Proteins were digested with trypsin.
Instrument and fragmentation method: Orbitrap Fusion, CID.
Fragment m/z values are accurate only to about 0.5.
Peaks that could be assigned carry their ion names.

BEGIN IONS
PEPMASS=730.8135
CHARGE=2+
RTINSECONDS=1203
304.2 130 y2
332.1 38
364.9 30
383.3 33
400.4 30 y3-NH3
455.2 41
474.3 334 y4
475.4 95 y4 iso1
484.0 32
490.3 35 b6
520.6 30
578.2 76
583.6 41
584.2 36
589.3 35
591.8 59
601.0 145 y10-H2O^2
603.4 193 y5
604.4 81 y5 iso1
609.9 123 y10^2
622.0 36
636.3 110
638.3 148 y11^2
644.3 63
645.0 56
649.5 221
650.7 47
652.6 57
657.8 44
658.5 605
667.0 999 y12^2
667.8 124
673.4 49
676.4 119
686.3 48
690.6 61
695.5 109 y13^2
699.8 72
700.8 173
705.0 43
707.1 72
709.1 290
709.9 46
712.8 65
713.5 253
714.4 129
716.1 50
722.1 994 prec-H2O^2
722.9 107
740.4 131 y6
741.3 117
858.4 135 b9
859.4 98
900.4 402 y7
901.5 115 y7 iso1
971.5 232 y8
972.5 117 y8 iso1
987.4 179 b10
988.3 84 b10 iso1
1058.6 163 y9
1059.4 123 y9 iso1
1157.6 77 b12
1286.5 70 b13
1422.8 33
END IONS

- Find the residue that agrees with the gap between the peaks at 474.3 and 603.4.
  The difference is 129.1, which corresponds to glutamate (E), residue mass 129.0.

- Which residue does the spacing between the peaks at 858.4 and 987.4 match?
  Between the peaks lies a gap of 129.0, matching glutamate (E), for which the residue mass is 129.0.

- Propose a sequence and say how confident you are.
  AGGGC(+57.02)SAC(+57.02)HEGIER
ID confidence: high

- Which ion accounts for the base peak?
  The signal at m/z 667.0 is annotated y12^2: the last 12 residues (GGCSACHEGIER), charge 2+.

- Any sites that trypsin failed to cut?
  None.

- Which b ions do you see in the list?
  b6, b9, b10, b12 and b13.